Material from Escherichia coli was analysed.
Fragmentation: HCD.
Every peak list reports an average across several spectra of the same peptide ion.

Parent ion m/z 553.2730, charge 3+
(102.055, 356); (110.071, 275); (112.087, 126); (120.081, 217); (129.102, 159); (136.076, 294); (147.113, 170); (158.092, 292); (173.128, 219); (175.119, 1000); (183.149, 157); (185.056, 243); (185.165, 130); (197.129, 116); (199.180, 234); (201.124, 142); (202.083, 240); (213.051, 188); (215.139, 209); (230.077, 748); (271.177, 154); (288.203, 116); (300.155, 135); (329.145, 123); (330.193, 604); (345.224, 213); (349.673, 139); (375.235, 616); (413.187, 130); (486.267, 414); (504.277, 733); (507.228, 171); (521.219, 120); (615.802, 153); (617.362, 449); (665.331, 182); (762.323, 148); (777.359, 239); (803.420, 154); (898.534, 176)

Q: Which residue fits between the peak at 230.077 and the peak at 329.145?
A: The gap equals 99.068 and corresponds to valine (V), which has a residue mass of 99.068.

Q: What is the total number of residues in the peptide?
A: The peptide is 14 residues long.

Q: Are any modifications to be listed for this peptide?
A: Modified: yes (a sodium ion in place of a proton on E7).

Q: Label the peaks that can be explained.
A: 175.12 = y1, 230.08 = b2, 504.28 = y4, 375.24 = y3, 617.36 = y5, 486.27 = y4-H2O, 102.06 = immonium E, 136.08 = immonium Y, 158.09 = y1-NH3, 202.08 = a2, 173.13 = internal SL-CO, 213.05 = b2-NH3, 665.33 = y11(2+), 803.42 = y7, 271.18 = y2-NH3, 615.80 = y10(2+), 201.12 = internal SL, 300.16 = internal GEL, 112.09 = immonium R-NH3, 329.15 = b3, 288.20 = y2

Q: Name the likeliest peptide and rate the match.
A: DNVVIYEGELESLR with a sodium ion in place of a proton (+21.982 Da); the site is not settled (0.99)

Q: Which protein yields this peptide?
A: Translation initiation factor IF-2 (infB, P0A705), residues 833 to 846.

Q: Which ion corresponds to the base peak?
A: The ion y1 gives the peak at m/z 175.119; it corresponds to the last residue (R), charge 1+.

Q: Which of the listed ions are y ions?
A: y1, y2, y3, y4, y5, y7, y10 and y11.